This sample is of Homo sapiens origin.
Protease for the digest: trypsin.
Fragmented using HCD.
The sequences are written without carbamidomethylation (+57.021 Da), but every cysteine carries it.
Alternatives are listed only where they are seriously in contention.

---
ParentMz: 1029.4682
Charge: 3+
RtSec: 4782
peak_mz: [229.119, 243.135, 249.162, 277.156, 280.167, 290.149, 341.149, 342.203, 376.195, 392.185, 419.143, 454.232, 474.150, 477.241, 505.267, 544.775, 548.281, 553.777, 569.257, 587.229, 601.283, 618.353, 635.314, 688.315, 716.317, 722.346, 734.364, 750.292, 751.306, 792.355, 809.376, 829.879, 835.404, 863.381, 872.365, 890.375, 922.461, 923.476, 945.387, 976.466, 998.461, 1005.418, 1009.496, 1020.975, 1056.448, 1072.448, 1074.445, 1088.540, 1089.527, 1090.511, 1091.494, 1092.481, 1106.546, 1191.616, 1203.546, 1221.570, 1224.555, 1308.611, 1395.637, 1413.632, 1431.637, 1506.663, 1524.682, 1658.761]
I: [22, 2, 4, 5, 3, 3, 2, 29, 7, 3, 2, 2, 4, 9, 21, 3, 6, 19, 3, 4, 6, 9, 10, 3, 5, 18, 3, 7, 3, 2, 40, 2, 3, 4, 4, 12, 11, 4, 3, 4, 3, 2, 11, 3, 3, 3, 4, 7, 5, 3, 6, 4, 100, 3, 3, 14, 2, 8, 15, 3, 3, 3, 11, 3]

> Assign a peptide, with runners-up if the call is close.
#1 DLIYINDEDPSSSIESSDPSLSSSATSNR (0.99)

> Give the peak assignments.
b2 = 229.119, int. IE = 243.135, int. IY-CO = 249.162, int. IY = 277.156, b3 = 342.203, y3 = 376.195, int. ESSD = 419.143, int. NDED = 474.150, y4 = 477.241, b4 = 505.267, y11-H2O(2+) = 544.775, y5 = 548.281, y11(2+) = 553.777, int. PSSSIE = 601.283, b5 = 618.353, y6 = 635.314, y7 = 722.346, y8-NH3 = 792.355, y8 = 809.376, y9 = 922.461, b8 = 976.466, y20(2+) = 998.461, y10 = 1009.496, y11-H2O = 1088.540, y11-NH3 = 1089.527, b9 = 1091.494, y11 = 1106.546, y12 = 1221.570, y13 = 1308.611, y14 = 1395.637, b13-H2O = 1431.637, y15-H2O = 1506.663, y15 = 1524.682

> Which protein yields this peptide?
ETS-related transcription factor Elf-1 (ELF1, P32519), residues 295 to 323.

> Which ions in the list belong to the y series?
y3, y4, y5, y6, y7, y8, y9, y10, y11, y12, y13, y14, y15 and y20.

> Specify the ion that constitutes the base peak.
You are looking at y11 at m/z 1106.546, which corresponds to the last 11 residues (PSLSSSATSNR), charge 1+.

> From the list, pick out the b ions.
b2, b3, b4, b5, b8 and b9.